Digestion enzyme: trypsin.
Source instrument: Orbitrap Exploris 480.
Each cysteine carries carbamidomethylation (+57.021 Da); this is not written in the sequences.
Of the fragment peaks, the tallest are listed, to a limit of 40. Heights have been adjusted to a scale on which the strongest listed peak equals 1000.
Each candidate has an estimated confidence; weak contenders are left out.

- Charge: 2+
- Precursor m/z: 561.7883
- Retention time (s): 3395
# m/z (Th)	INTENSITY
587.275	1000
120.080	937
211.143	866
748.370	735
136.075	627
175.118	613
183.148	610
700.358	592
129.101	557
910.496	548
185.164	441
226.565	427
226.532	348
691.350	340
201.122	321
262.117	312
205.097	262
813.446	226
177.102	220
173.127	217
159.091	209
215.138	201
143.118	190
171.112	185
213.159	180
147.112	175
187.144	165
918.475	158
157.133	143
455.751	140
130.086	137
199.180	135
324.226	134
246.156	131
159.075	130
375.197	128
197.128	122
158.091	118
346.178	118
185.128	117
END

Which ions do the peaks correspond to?
175.118 is y1 +R; 691.350 is y6; 346.178 is y6++; 748.370 is y7 +G; 918.475 is y9 +GL; 205.097 is b2 +GF; 262.117 is b3 +G; 375.197 is b4 +L; 158.091 is y1-NH3; 177.102 is a2; 120.080 is imm. F

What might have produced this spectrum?
GFGLGPSFQGR
Confidence: almost certain, 99%

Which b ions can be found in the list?
b2, b3 and b4.

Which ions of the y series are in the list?
y1, y6, y7 and y9.

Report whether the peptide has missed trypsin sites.
No missed sites.

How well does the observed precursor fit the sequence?
Against the calculated m/z of 561.7882, the error is +0.2 ppm.